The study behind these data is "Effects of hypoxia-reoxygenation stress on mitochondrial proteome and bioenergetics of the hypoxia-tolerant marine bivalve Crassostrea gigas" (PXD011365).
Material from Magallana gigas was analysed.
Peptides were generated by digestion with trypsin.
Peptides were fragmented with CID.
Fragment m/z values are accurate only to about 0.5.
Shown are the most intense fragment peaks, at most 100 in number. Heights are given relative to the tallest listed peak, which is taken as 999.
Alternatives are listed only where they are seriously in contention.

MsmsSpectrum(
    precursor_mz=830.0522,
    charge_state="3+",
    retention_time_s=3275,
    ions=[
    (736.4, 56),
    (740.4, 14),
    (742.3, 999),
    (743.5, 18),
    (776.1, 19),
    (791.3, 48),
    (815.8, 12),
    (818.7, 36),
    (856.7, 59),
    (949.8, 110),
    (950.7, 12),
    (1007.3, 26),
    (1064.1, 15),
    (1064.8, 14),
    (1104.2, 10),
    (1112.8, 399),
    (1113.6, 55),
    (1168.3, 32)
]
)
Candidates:
* YTPNDWMTSNQGNYLASDRVR 90%
Modified residues: none; Chemical formula: C106H158N32O36S; Theoretical neutral mass: 2487.1237 Da; Explained intensity: 85%; Bond coverage: 5 of 20; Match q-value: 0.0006; Neutral mass: 2487.135 Da
What each peak is: 742.3 y19+++, 1112.8 y19++, 949.8 y16++, 856.7 y15++, 791.3 y14++, 1007.3 y17++